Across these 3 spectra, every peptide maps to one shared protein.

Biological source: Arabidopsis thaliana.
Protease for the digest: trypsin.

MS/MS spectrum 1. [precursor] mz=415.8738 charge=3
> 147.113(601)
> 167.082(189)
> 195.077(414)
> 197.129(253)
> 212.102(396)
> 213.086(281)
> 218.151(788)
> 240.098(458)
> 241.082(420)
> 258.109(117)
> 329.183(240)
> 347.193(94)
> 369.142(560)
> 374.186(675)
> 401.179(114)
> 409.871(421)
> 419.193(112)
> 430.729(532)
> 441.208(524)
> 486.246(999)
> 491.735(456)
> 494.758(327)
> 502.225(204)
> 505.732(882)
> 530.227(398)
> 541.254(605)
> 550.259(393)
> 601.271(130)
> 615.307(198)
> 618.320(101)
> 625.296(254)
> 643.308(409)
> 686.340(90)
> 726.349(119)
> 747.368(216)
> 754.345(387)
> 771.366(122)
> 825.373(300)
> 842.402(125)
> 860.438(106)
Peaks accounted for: 147.113 = y1 +K | 218.151 = y2 +A | 347.193 = y3 +E | 618.320 = y5 +RD | 747.368 = y6 +E | 374.186 = y6^2 | 430.729 = y7^2 +I | 494.758 = y8^2 +Q | 258.109 = b2 +QE | 550.259 = b9^2 | 329.183 = y3-H2O | 486.246 = y8-NH3^2 | 240.098 = b2-H2O | 241.082 = b2-NH3 | 369.142 = b3-NH3 | 441.208 = b7-H2O^2 | 505.732 = b8-H2O^2 | 541.254 = b9-H2O^2 | 409.871 = prec-H2O^3 | 401.179 = ERD internal
Possible peptides:
1) QEQIERDEAK	0.99

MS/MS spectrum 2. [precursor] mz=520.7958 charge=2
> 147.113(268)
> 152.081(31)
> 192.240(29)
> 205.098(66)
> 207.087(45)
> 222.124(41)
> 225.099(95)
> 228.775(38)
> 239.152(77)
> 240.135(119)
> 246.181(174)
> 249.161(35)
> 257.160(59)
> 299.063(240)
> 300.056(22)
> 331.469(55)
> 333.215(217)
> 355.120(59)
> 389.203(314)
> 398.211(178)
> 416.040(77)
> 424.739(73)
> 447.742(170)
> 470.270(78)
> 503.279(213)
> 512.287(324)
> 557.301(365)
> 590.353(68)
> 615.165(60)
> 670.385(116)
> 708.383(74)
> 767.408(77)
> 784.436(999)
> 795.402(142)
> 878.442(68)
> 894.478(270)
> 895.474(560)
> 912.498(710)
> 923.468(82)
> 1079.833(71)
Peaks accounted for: 147.113 = y1 +K | 246.181 = y2 +V | 333.215 = y3 +S | 470.270 = y4 +H | 557.301 = y5 +S | 670.385 = y6 +L | 784.436 = y7 +N | 912.498 = y8 +Q | 257.160 = b2 +KQ | 708.383 = b6 | 795.402 = b7 +S | 398.211 = b7^2 | 894.478 = b8 +V | 447.742 = b8^2 | 767.408 = y7-NH3 | 895.474 = y8-NH3 | 239.152 = b2-H2O | 240.135 = b2-NH3 | 389.203 = b7-H2O^2 | 512.287 = prec-NH3^2 | 207.087 = SH-H2O internal | 225.099 = SH internal
Possible peptides:
1) KQNLSHSVK	0.99

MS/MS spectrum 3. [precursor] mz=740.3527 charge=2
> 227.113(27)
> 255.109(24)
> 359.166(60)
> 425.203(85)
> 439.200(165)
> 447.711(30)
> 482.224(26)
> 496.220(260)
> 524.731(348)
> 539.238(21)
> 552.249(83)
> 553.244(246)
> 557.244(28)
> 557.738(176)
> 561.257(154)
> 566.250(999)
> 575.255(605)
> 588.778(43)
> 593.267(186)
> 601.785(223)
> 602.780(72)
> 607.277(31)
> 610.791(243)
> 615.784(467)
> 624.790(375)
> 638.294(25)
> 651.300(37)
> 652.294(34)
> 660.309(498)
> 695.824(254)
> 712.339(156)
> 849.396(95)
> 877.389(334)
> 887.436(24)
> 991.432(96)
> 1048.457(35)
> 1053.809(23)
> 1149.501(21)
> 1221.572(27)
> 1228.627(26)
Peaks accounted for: 887.436 = y9 | 359.166 = b3 +SRD | 593.267 = b5 +YA | 877.389 = b7 +FH | 439.200 = b7^2 | 991.432 = b8 +N | 496.220 = b8^2 | 1048.457 = b9 +G | 524.731 = b9^2 | 1149.501 = b10 +T | 575.255 = b10^2 | 624.790 = b11^2 +V | 660.309 = b12^2 +A | 695.824 = b13^2 +A | 227.113 = b2-NH3 | 566.250 = b10-H2O^2 | 615.784 = b11-H2O^2 | 651.300 = b12-H2O^2 | 849.396 = a7
Possible peptides:
1) SRDYAFHNGTVAAA	0.99

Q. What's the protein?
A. FCS-Like Zinc finger 1 (FLZ1, Q9FGQ9).

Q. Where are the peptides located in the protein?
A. QEQIERDEAK (130-139), KQNLSHSVK (142-150), SRDYAFHNGTVAAA (164-177).

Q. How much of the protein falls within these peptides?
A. Residue count: 33 covered of 177 total (19%).